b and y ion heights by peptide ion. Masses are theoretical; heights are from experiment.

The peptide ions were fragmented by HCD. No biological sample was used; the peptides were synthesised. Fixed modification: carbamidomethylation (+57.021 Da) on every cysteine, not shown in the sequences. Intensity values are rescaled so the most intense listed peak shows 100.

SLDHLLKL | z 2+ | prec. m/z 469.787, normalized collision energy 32
132.102; 40 "y1"
201.123; 20 "b2"
260.197; 71 "y2"
316.150; 23 "b3"
373.281; 8 "y3"
404.240; 9 "b7(2+)"
453.209; 61 "b4"
566.293; 100 "b5"
679.377; 68 "b6"

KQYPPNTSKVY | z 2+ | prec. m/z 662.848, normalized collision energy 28
182.081; 5 "y1"
257.161; 8 "b2"
281.150; 16 "y2"
409.245; 5 "y3"
415.214; 2 "b7(2+)"
420.224; 48 "b3"
453.240; 7 "y8(2+)"
458.730; 1 "b8(2+)"
496.277; 3 "y4"
517.277; 5 "b4"
522.777; 8 "b9(2+)"
572.311; 100 "b10(2+)"
597.324; 3 "y5"
598.801; 2 "y10(2+)"
711.367; 2 "y6"
728.373; 5 "b6"
808.420; 10 "y7"
829.420; 9 "b7"
905.473; 80 "y8"
916.452; 24 "b8"
1044.547; 22 "b9"
1068.536; 33 "y9"
1196.595; 7 "y10"

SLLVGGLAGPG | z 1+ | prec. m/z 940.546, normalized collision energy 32
173.092; 70 "y2"
201.123; 46 "b2"
230.114; 50 "y3"
301.151; 25 "y4"
314.207; 100 "b3"
413.276; 17 "b4"
414.235; 21 "y5"
470.297; 7 "b5"
471.256; 5 "y6"
527.319; 51 "b6"
528.278; 14 "y7"
640.403; 28 "b7"
711.440; 14 "b8"
768.461; 13 "b9"

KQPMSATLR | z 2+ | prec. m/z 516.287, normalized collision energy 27
175.119; 3 "y1"
257.161; 10 "b2"
388.210; 6 "y7(2+)"
389.251; 2 "y3"
452.239; 3 "y8(2+)"
460.288; 2 "y4"
547.320; 4 "y5"
678.360; 2 "y6"
775.413; 100 "y7"
903.472; 8 "y8"

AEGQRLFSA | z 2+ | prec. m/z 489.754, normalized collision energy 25
177.087; 46 "y2"
201.087; 41 "b2"
258.108; 3 "b3"
324.155; 6 "y3"
328.180; 2 "b6(2+)"
386.167; 1 "b4"
389.714; 3 "y7(2+)"
401.714; 6 "b7(2+)"
445.230; 13 "b8(2+)"
454.235; 6 "y8(2+)"
542.268; 7 "b5"
593.341; 8 "y5"
655.352; 17 "b6"
721.399; 5 "y6"
778.421; 100 "y7"
802.421; 52 "b7"
889.453; 8 "b8"
907.463; 6 "y8"

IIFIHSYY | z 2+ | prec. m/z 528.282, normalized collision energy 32
182.081; 40 "y1"
227.175; 51 "b2"
345.145; 4 "y2"
374.244; 10 "b3"
415.198; 1 "y6(2+)"
432.177; 2 "y3"
471.740; 2 "y7(2+)"
569.235; 100 "y4"
624.387; 3 "b5"
682.320; 19 "y5"
711.419; 6 "b6"
829.388; 84 "y6"
942.472; 22 "y7"

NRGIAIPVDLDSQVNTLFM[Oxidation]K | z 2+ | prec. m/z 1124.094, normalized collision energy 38
147.113; 9 "y1"
271.151; 8 "b2"
294.148; 21 "y2"
441.217; 10 "y3"
512.294; 25 "b5"
525.309; 1 "b10(2+)"
554.301; 5 "y4"
582.822; 2 "b11(2+)"
625.378; 100 "b6"
655.348; 3 "y5"
690.367; 1 "b13(2+)"
722.431; 1 "b7"
739.902; 4 "b14(2+)"
769.391; 3 "y6"
821.499; 13 "b8"
847.447; 3 "b16(2+)"
936.526; 53 "b9"
1049.610; 8 "b10"
1083.550; 1 "y9"
1164.637; 30 "b11"
1251.669; 6 "b12"
1379.728; 10 "b13"
1478.796; 4 "b14"
1592.839; 1 "b15"

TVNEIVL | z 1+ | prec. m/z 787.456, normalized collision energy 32
201.123; 20 "b2"
231.170; 3 "y2"
315.166; 34 "b3"
444.209; 100 "b4"
557.293; 16 "b5"
656.361; 5 "b6"

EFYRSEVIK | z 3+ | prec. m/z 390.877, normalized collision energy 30
147.113; 100 "y1"
260.197; 44 "y2"
359.265; 24 "y3"
366.224; 69 "y6(2+)"
447.756; 79 "y7(2+)"
488.308; 5 "y4"
521.290; 13 "y8(2+)"
575.340; 13 "y5"
683.315; 8 "b5"

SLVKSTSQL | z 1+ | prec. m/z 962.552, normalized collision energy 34
201.123; 100 "b2"
260.160; 9 "y2"
300.192; 52 "b3"
428.287; 17 "b4"
515.319; 50 "b5"
616.366; 18 "b6"
663.367; 61 "y6"
703.398; 12 "b7"
762.436; 19 "y7"

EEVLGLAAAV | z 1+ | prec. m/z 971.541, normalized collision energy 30
189.123; 23 "y2"
259.092; 77 "b2"
358.161; 100 "b3"
471.245; 23 "b4"
528.266; 68 "b5"
641.350; 43 "b6"
712.388; 62 "b7"
783.425; 42 "b8"
854.462; 21 "b9"

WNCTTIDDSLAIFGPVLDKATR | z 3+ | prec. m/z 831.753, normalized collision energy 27
175.119; 18 "y1"
301.130; 28 "b2"
450.269; 29 "y8(2+)"
461.160; 20 "b3"
475.299; 23 "y4"
478.780; 34 "y9(2+)"
552.314; 23 "y10(2+)"
644.375; 23 "y12(2+)"
744.433; 17 "y14(2+)"
801.946; 16 "y15(2+)"
859.460; 63 "y16(2+)"
899.531; 56 "y8"
916.002; 52 "y17(2+)"
956.552; 70 "y9"
966.525; 100 "y18(2+)"
1017.049; 74 "y19(2+)"
1097.065; 89 "y20(2+)"
1103.621; 90 "y10"
1154.086; 48 "y21(2+)"
1216.705; 34 "y11"

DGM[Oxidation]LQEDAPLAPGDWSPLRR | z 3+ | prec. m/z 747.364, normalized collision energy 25
175.119; 2 "y1"
271.182; 1 "y4(2+)"
314.698; 1 "y5(2+)"
320.091; 63 "b3"
407.738; 5 "y6(2+)"
433.175; 17 "b4"
493.762; 1 "y8(2+)"
542.288; 32 "y9(2+)"
561.234; 11 "b5"
577.807; 11 "y10(2+)"
682.875; 45 "y12(2+)"
690.276; 9 "b6"
718.394; 34 "y13(2+)"
775.907; 50 "y14(2+)"
805.303; 3 "b7"
814.468; 6 "y6"
840.429; 100 "y15(2+)"
876.340; 7 "b8"
904.458; 77 "y16(2+)"
961.000; 51 "y17(2+)"
1086.477; 1 "b10"
1157.514; 3 "b11"

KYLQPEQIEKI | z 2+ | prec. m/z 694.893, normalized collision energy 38
260.197; 100 "y2"
292.166; 32 "b2"
389.239; 23 "y3"
405.250; 23 "b3"
502.324; 14 "y4"
533.308; 50 "b4"
630.382; 18 "y5"
759.404; 50 "b6"
856.477; 86 "y7"
887.462; 50 "b7"
984.536; 14 "y8"
1000.546; 23 "b8"
1097.620; 14 "y9"
1129.589; 18 "b9"
1260.683; 9 "y10"